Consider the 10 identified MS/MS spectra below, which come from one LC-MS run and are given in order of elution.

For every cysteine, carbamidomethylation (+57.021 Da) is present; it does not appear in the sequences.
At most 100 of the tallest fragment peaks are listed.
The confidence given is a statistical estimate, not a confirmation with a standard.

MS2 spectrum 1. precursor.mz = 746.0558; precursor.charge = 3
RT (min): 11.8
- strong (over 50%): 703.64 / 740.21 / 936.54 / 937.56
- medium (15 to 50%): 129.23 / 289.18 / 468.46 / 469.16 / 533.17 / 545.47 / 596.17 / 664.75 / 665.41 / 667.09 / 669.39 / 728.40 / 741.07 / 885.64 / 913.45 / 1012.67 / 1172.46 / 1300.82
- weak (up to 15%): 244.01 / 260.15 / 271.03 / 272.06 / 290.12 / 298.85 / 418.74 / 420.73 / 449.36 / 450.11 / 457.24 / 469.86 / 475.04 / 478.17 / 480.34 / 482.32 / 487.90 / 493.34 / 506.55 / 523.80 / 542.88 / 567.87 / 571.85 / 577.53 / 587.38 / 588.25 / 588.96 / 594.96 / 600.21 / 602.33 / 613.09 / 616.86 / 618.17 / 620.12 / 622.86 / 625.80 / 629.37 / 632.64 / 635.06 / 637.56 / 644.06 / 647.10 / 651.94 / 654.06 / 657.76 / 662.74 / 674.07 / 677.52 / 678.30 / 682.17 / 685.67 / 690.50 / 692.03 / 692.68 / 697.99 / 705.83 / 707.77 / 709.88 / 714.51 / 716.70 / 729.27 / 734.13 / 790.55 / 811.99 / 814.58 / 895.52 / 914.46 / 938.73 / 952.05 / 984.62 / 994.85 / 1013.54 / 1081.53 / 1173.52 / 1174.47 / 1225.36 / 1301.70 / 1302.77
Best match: EDVERGQVVCKPGSVKPHSK
Confidence: probable
Fragment ions: 129.23 = y1-H2O, 298.85 = y5++, 468.46 = y4, 533.17 = y10++, 588.96 = y16+++, 613.09 = y11++, 622.86 = b17+++, 629.37 = b5, 669.39 = b6-NH3, 677.52 = y6-H2O, 740.21 = parent-H2O+++, 811.99 = b15-H2O++, 814.58 = b7, 895.52 = b8-H2O, 913.45 = b8, 914.46 = b8 isotope, 936.54 = y9, 1012.67 = b9, 1013.54 = b9 isotope, 1172.46 = b10, 1173.52 = b10 isotope, 1300.82 = b11, 1301.70 = b11 isotope

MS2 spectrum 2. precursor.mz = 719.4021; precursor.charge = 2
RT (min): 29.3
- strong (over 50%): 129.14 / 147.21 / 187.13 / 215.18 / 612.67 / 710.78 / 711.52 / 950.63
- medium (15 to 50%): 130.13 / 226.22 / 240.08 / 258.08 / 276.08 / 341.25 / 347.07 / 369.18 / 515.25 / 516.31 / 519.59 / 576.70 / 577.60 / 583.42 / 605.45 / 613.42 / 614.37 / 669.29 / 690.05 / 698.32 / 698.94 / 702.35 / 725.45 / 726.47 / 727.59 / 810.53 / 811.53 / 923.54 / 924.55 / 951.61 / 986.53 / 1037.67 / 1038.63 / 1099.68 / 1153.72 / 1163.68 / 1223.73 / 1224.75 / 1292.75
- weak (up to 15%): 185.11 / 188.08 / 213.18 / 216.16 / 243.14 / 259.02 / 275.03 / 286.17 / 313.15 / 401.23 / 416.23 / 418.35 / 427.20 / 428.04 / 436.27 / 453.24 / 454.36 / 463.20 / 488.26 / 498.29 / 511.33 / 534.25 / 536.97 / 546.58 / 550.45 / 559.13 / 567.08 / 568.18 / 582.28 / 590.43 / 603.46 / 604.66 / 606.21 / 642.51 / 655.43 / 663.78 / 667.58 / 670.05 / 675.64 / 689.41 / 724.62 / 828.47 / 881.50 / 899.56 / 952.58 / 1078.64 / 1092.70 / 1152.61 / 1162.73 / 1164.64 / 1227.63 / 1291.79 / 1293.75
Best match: TLADSPKPLPAAEK
Confidence: confident
Fragment ions: 129.14 = y1-H2O, 147.21 = y1, 187.13 = a2, 215.18 = b2, 258.08 = a3, 276.08 = y2, 286.17 = b3, 347.07 = y3, 401.23 = b4, 418.35 = y4, 488.26 = b5, 498.29 = y5-NH3, 515.25 = y5, 519.59 = y10++, 612.67 = y12++, 710.78 = parent-H2O++, 725.45 = y7, 810.53 = b8, 811.53 = b8 isotope, 923.54 = b9, 950.63 = y9, 1037.67 = y10, 1152.61 = y11, 1162.73 = b12, 1223.73 = y12, 1291.79 = b13

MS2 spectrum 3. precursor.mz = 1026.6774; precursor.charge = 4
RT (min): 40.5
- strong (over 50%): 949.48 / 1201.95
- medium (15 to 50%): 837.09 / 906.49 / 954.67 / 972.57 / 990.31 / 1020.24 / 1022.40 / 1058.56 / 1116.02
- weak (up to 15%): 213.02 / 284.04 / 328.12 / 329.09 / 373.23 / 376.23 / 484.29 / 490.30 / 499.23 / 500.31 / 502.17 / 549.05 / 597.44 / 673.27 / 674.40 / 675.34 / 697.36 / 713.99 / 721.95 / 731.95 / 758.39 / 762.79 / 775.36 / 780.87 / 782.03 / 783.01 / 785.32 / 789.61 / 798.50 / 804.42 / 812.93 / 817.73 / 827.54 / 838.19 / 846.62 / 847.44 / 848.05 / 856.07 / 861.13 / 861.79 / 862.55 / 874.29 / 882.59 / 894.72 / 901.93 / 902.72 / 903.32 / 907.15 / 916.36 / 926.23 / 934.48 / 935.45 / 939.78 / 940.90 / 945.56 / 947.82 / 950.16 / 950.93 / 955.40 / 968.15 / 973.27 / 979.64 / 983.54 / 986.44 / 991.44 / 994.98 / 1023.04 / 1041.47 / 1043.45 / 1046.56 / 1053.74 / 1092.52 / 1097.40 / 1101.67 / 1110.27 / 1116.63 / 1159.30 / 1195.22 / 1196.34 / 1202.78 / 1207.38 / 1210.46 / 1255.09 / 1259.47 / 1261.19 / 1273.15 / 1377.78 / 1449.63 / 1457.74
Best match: RGDFYAAGTPRPASDETREDEADAHEPDDGDEEPDAAE
Confidence: probable
Fragment ions: 329.09 = b3, 502.17 = y5, 731.95 = b20+++, 782.03 = b15++, 837.09 = b23+++, 906.49 = b25+++, 949.48 = b26+++, 1020.24 = b28+++, 1022.40 = parent-H2O++++, 1058.56 = b29+++, 1201.95 = b33+++, 1259.47 = y12

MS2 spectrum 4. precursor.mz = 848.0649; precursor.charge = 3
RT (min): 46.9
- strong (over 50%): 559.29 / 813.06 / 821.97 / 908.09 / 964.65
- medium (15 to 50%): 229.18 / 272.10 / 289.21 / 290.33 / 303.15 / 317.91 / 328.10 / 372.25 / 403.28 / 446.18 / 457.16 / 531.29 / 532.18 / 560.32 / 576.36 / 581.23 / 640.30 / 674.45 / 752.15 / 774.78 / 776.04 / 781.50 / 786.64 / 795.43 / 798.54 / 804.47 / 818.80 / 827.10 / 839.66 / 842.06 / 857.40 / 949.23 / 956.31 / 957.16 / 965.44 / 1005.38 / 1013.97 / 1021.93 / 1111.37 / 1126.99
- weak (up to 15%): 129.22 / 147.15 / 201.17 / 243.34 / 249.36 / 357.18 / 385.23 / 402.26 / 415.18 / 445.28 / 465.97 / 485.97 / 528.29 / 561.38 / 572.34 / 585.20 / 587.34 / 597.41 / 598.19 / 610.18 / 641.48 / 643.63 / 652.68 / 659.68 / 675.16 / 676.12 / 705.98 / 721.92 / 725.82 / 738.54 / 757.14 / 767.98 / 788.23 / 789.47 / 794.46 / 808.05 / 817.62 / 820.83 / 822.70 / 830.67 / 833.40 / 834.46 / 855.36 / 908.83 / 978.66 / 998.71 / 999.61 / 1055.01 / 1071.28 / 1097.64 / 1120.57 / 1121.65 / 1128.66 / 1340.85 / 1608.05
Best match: EASDLVLTAASHADAEGRGDTGDQR
Confidence: confident
Fragment ions: 201.17 = b2, 303.15 = y2, 385.23 = b4-H2O, 403.28 = b4, 457.16 = y4-H2O, 559.29 = y5-NH3, 560.32 = y5-NH3 isotope, 576.36 = y5, 643.63 = y19+++, 674.45 = y13++, 786.64 = y15++, 813.06 = y16-H2O++, 821.97 = y16++, 857.40 = y17++, 908.09 = y18++, 964.65 = y19++, 1013.97 = y20++, 1120.57 = b23++

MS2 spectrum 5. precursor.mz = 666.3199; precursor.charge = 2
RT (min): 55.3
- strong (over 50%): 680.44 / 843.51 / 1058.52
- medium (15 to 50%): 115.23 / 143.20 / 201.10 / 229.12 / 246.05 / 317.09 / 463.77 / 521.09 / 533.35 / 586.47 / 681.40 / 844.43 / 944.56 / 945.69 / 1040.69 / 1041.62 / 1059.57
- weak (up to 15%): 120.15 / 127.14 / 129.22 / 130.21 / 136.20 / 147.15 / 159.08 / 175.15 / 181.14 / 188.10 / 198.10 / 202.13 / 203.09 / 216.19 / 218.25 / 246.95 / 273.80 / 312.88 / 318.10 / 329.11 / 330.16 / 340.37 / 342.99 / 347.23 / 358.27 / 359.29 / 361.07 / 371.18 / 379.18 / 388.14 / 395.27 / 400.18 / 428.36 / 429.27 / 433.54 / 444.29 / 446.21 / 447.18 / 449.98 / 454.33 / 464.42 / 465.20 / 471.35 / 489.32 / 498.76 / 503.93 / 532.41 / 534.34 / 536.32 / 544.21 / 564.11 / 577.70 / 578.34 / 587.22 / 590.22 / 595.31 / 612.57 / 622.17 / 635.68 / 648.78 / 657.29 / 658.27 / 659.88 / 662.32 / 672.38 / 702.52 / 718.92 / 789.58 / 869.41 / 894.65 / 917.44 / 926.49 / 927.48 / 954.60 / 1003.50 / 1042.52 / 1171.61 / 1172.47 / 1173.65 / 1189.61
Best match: AAMNTYFSEGLK
Confidence: confident
Fragment ions: 115.23 = a2, 120.15 = immonium F, 129.22 = y1-H2O, 136.20 = immonium Y, 143.20 = b2, 147.15 = y1, 246.05 = a3, 317.09 = y3, 371.18 = b4-NH3, 388.14 = b4, 428.36 = y4-H2O, 463.77 = y8-H2O++, 471.35 = b5-H2O, 489.32 = b5, 533.35 = y5, 534.34 = y5 isotope, 586.47 = y10-H2O++, 595.31 = y10++, 662.32 = y6-H2O, 680.44 = y6, 681.40 = y6 isotope, 843.51 = y7, 844.43 = y7 isotope, 869.41 = b8-NH3, 926.49 = y8-H2O, 927.48 = y8-NH3, 944.56 = y8, 945.69 = y8 isotope, 1058.52 = y9, 1059.57 = y9 isotope, 1171.61 = y10-H2O, 1189.61 = y10

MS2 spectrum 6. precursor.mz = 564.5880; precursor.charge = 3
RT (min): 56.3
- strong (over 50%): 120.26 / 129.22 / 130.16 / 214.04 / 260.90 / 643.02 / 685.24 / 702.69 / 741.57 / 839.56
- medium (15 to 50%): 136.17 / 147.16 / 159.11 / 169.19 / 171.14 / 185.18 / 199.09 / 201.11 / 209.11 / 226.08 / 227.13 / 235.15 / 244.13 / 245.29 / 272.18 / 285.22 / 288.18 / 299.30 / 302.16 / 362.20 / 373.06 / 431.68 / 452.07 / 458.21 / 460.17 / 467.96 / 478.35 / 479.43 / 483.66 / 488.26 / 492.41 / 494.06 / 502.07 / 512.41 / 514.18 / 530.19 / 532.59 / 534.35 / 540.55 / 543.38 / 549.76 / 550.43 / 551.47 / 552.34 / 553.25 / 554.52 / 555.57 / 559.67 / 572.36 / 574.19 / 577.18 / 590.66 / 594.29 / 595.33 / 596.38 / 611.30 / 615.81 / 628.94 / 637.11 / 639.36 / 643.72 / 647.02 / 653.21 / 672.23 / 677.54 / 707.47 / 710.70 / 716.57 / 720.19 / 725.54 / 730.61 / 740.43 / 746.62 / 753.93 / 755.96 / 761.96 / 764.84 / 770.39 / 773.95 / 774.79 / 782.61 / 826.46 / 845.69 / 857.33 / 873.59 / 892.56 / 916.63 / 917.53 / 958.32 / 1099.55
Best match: [-17.0265]-QPDKDRMEDWFNK
Confidence: confident
Fragment ions: 120.26 = immonium F, 147.16 = y1, 159.11 = immonium W, 209.11 = b2, 244.13 = y2-NH3, 362.20 = b6++, 452.07 = b4, 492.41 = b8++, 549.76 = b9++, 594.29 = y4, 595.33 = y4 isotope, 643.02 = b10++, 685.24 = y10++, 707.47 = b11-H2O++, 716.57 = b11++

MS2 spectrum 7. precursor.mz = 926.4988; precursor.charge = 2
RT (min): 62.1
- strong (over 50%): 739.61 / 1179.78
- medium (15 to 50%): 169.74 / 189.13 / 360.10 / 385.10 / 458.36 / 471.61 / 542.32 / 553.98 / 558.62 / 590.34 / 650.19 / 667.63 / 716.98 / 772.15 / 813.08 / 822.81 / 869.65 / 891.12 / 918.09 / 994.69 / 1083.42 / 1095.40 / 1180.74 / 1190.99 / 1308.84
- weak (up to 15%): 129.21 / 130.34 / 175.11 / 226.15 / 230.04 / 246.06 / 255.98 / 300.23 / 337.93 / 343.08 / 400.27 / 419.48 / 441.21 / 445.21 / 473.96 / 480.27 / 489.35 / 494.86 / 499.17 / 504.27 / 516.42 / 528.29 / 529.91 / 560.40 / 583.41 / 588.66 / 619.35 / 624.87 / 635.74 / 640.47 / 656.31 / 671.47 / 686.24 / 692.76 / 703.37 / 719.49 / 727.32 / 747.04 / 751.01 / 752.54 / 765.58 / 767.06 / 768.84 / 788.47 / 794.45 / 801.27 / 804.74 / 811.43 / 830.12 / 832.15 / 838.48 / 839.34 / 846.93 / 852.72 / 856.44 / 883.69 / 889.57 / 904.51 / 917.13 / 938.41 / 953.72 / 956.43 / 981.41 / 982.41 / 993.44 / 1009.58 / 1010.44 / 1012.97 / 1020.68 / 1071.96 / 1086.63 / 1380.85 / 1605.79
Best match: LMDLAEPETLPPKIER
Confidence: confident
Fragment ions: 175.11 = y1, 360.10 = b3, 400.27 = y3-NH3, 516.42 = a5, 739.61 = y6, 747.04 = y13++, 752.54 = b7-H2O, 804.74 = y14++, 852.72 = y7, 953.72 = y8, 1179.78 = y10, 1180.74 = y10 isotope, 1308.84 = y11

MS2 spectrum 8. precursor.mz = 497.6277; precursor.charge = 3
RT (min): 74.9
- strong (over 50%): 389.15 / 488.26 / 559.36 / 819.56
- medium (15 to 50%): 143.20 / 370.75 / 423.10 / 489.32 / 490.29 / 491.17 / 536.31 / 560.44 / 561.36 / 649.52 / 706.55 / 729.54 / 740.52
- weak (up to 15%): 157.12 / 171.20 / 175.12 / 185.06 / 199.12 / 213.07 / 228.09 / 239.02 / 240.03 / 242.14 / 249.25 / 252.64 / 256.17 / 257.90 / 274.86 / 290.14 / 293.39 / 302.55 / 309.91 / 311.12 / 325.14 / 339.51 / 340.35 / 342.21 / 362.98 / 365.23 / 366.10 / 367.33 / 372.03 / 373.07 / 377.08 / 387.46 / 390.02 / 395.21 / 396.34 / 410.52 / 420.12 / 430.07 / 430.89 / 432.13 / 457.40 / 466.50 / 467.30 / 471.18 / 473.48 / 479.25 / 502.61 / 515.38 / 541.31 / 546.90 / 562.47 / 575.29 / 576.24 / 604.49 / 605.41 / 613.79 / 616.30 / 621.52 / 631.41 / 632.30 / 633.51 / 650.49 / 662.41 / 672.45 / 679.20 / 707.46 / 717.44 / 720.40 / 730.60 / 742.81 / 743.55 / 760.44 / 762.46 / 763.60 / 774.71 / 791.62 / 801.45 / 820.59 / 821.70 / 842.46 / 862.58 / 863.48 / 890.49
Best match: LGHDLLLGLAVVRD
Confidence: confident
Fragment ions: 143.20 = a2, 171.20 = b2, 290.14 = y2, 389.15 = y3, 390.02 = y3 isotope, 423.10 = b4, 488.26 = y4, 489.32 = y4 isotope, 502.61 = b10++, 536.31 = b5, 559.36 = y5, 560.44 = y5 isotope, 631.41 = b6-H2O, 649.52 = b6, 650.49 = b6 isotope, 672.45 = y6, 729.54 = y7, 730.60 = y7 isotope, 762.46 = b7, 763.60 = b7 isotope, 819.56 = b8, 820.59 = b8 isotope, 842.46 = y8

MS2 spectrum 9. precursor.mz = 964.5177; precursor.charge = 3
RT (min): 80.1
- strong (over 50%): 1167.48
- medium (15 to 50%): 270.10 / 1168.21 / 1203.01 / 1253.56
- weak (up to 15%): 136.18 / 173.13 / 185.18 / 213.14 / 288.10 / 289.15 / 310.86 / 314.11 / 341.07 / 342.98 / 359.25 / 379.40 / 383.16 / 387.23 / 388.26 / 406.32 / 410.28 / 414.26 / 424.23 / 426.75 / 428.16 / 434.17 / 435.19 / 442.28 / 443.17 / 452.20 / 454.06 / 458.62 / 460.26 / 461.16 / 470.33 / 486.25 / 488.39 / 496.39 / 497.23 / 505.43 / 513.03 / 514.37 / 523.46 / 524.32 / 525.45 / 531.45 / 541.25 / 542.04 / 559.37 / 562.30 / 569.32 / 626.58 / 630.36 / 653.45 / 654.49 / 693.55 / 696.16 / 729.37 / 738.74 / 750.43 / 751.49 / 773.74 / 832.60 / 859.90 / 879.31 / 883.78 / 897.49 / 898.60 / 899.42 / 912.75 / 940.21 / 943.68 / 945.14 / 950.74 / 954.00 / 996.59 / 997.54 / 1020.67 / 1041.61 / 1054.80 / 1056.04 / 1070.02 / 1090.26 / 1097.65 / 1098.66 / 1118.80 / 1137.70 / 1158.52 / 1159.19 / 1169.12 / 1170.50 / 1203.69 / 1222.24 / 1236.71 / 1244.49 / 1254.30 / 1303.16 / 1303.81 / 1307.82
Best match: SSLVTAPGATTRPQSQLVTVFGGSGFLGR
Confidence: confident
Fragment ions: 173.13 = y3++, 270.10 = b3-H2O, 288.10 = b3, 359.25 = a4, 387.23 = b4, 388.26 = b4 isotope, 460.26 = a5, 470.33 = b5-H2O, 488.39 = b5, 541.25 = b6-H2O, 559.37 = b6, 750.43 = y8, 751.49 = y8 isotope, 897.49 = y9, 898.60 = y9 isotope, 996.59 = y10, 997.54 = y10 isotope, 1090.26 = y21++, 1097.65 = y11, 1098.66 = y11 isotope, 1118.80 = y22++, 1167.48 = y23++, 1203.01 = y24++, 1253.56 = y25++

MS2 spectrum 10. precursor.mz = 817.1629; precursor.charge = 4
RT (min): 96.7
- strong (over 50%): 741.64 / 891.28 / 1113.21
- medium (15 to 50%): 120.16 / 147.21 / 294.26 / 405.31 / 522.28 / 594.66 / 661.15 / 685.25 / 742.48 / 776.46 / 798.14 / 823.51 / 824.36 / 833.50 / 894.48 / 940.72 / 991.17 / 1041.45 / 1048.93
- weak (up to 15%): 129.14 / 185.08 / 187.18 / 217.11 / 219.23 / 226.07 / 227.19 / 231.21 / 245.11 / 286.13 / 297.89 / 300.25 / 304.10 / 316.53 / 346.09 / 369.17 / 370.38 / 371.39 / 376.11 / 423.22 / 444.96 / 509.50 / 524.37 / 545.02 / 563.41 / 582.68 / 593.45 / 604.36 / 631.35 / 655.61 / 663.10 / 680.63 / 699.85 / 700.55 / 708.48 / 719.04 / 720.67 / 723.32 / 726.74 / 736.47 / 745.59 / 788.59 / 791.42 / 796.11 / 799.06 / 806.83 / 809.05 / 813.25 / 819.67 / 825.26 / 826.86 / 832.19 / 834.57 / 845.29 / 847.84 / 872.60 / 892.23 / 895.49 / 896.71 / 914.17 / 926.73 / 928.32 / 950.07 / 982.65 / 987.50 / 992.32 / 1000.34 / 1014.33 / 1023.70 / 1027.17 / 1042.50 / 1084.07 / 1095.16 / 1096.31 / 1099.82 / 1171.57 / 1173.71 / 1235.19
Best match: YGVDKPDLRNPLIIADVTDEFADDAVEFK
Confidence: confident
Fragment ions: 120.16 = immonium F, 129.14 = y1-H2O, 147.21 = y1, 294.26 = y2, 405.31 = y3-H2O, 423.22 = y3, 522.28 = y4, 563.41 = b5, 593.45 = y5, 594.66 = b16+++, 661.15 = b18+++, 685.25 = b12++, 708.48 = y6, 741.64 = b13++, 798.14 = b14++, 823.51 = y7, 824.36 = y7 isotope, 833.50 = b15++, 891.28 = b16++, 894.48 = y8, 895.49 = y8 isotope, 940.72 = b17++, 991.17 = b18++, 1041.45 = y9, 1042.50 = y9 isotope, 1048.93 = b19++, 1113.21 = b20++

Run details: Species: Methylorubrum extorquens PA1. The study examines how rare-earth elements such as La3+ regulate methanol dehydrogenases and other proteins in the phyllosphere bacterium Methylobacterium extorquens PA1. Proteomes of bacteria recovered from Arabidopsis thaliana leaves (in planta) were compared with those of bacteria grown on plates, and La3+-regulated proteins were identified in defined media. Proteolysis was carried out with trypsin. Data were collected with HCD fragmentation on Orbitrap Fusion. Fragment masses are of low resolution, good to about 0.5 m/z.